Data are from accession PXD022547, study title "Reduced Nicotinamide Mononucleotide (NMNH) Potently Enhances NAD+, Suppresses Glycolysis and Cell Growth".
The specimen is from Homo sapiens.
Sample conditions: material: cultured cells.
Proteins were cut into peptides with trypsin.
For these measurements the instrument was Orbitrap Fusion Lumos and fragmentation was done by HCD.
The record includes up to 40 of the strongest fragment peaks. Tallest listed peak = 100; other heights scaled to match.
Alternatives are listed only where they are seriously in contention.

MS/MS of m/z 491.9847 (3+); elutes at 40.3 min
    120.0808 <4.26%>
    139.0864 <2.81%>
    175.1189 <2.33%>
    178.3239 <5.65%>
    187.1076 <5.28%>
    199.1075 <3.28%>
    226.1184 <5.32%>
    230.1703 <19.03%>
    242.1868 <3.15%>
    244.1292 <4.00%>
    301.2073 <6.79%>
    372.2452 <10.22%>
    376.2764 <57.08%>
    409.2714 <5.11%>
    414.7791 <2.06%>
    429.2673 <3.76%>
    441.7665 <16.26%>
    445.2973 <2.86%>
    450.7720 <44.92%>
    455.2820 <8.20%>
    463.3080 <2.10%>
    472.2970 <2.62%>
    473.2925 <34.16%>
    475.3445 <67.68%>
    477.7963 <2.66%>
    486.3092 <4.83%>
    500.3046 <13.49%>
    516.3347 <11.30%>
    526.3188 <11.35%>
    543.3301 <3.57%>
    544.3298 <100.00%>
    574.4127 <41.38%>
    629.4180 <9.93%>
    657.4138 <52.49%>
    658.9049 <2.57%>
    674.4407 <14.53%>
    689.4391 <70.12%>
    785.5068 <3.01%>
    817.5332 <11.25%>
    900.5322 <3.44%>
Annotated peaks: 226.1184 = b3-H2O; 230.1703 = tag ion; 244.1292 = b3; 376.2764 = y1; 441.7665 = b7-H2O^2; 445.2973 = internal K(tmt)D-CO; 450.7720 = b7^2; 473.2925 = internal K(tmt)D; 475.3445 = y2; 486.3092 = precursor-NH3^3; 500.3046 = b8^2; 574.4127 = y3; 657.4138 = internal ALK(tmt)D; 689.4391 = y4; 785.5068 = b6; 900.5322 = b7
Candidate sequences:
1. AATALK(tmt)DVVK(tmt) (99%)
Theoretical neutral mass: 1472.9332 Da
Precursor mass error: -0.6 ppm
Matched intensity: 65%
Cleavages seen: 5 of 9
Neutral mass: 1472.932 Da
Order taken from the database: A1-T3, A4-K6